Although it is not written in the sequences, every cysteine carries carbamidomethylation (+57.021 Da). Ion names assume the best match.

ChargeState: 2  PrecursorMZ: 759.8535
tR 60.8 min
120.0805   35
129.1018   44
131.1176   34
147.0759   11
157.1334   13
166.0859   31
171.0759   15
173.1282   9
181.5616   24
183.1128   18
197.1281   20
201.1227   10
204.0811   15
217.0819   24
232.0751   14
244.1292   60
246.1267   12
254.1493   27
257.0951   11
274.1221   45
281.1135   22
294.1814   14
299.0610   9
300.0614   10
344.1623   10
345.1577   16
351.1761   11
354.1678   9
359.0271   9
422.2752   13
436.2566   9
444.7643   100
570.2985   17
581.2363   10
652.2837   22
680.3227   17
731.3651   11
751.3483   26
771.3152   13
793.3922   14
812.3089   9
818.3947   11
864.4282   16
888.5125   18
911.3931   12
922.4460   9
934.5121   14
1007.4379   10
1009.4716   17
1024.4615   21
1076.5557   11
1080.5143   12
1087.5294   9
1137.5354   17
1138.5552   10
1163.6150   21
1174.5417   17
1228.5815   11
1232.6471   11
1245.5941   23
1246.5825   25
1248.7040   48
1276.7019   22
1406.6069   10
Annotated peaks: 166.0859 y1 +F | 281.1135 y2 +D | 731.3651 y6 | 1087.5294 y9 +NQN | 1174.5417 y10 +S | 1245.5941 y11 +A | 274.1221 b2 +IC | 345.1577 b3 +A | 1024.4615 b9 | 1137.5354 b10 +L | 1228.5815 y11-17 | 771.3152 b7-17 | 1007.4379 b9-17 | 246.1267 a2 | 751.3483 parent-17^2 | 351.1761 internal-NHV | 120.0805 imm. F
Leading candidate: ICASNQNHVLTDF (99%)
Modifications: only the fixed ones
Mass error: -0.5 ppm
Source protein: Threonine synthase-like 1 (THNSL1, Q8IYQ7)
Organism: Homo sapiens
Measured neutral mass: 1517.692 Da

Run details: Species sampled: Homo sapiens. The study determines cryo-EM structures of assembled TDP-43 filaments from prefrontal cortex of individuals with type A FTLD-TDP. Mass spectrometry of the sarkosyl-insoluble, pronase-treated filament fraction was used to identify post-translational modifications of assembled TDP-43. The two runs are STAGE-tip fractions of chymotryptic digests; there is no control group. Peptides were generated by digestion with chymotrypsin. Fragmentation by HCD; spectra measured on Orbitrap Eclipse.